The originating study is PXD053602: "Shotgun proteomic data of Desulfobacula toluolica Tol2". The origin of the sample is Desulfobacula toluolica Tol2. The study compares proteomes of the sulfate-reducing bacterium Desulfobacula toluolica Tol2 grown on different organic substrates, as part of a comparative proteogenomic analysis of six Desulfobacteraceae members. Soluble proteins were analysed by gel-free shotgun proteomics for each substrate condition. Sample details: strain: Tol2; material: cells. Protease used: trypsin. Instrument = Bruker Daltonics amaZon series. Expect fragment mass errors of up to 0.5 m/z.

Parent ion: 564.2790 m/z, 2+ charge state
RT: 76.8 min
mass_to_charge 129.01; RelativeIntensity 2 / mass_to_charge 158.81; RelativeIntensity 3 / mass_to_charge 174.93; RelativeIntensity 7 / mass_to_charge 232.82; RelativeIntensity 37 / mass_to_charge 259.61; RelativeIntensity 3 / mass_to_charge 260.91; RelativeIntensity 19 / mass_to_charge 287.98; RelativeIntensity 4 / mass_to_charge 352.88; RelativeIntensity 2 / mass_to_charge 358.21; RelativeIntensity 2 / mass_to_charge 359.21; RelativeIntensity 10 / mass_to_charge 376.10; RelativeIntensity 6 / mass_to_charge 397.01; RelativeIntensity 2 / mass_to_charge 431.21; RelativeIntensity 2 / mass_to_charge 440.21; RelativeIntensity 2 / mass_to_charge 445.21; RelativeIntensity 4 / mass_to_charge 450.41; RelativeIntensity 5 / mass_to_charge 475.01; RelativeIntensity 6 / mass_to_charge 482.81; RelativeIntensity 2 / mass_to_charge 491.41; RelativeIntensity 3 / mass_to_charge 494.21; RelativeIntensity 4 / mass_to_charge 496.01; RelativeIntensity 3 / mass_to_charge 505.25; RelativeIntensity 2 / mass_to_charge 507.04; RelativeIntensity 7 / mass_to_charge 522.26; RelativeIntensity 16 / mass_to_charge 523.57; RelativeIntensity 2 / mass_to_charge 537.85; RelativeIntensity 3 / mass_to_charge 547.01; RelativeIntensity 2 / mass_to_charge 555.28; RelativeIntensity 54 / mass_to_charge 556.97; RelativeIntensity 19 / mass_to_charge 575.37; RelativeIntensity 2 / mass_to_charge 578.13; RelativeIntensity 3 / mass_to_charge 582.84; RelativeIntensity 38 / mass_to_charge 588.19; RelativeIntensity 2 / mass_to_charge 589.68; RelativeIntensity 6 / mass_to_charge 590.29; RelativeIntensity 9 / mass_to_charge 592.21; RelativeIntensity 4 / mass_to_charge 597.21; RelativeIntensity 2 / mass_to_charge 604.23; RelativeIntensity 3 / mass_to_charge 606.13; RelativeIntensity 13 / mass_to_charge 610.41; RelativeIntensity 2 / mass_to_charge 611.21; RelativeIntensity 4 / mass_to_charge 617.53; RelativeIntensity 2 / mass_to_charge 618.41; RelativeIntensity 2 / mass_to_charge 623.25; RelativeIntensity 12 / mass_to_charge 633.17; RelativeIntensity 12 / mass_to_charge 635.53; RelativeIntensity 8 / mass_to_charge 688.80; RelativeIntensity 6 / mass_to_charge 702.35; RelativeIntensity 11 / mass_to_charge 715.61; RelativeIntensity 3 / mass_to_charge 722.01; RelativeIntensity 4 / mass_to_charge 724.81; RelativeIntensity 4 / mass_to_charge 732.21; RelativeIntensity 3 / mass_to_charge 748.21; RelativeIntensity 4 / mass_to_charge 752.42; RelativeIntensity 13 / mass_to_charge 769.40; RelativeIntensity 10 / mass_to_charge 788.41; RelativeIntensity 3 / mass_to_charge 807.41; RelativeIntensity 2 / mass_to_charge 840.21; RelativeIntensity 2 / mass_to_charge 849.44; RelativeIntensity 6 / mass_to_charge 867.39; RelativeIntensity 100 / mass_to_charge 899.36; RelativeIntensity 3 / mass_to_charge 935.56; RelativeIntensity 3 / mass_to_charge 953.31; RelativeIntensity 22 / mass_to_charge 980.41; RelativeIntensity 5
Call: FIDETYAIR
Confidence in the match: confident
Modified residues: none
Chemical formula: C52H78N12O16
Monoisotopic mass: 1126.5659 Da
Precursor error: -19.9 ppm
Explained intensity: 60%
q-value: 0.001
Source protein: Uncharacterized protein possibly related to zinc-resistance (TOL2_C08940, K0NJM2)
Residues: 67-75
Taxon: Desulfobacula toluolica
Precursor neutral mass: 1126.543 Da
Assigned peaks:
  174.93 y1
  232.82 a2
  260.91 b2
  287.98 y2
  358.21 b3-H2O
  359.21 y3
  376.10 b3
  522.26 y4
  555.28 p-H2O(2+)
  588.19 b5-H2O
  606.13 b5
  623.25 y5
  752.42 y6
  769.40 b6
  840.21 b7
  849.44 y7-H2O
  867.39 y7
  953.31 b8
  980.41 y8